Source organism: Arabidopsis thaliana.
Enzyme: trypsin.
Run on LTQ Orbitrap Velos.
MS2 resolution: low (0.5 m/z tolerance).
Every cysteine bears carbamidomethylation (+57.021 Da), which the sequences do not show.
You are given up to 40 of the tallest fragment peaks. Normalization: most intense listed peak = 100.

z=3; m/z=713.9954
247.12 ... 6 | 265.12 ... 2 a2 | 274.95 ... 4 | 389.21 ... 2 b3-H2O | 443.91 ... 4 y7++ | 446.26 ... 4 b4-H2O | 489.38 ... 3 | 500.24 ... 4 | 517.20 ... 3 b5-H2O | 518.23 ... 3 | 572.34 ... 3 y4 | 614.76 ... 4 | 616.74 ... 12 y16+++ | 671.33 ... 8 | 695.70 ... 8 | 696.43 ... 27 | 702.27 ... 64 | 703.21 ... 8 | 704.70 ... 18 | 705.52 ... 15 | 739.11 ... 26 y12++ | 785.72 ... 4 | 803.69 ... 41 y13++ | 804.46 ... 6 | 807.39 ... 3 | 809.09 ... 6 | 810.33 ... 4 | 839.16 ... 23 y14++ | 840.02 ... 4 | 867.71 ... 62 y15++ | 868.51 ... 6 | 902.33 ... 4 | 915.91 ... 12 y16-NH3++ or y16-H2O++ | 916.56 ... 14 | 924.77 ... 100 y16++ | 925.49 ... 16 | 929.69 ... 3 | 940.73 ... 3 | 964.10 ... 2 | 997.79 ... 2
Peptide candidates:
- [Acetyl]-SYNGAEYNDVVGKEPNWR (0.35)
- other (0.65)
Measured neutral mass: 2138.964 Da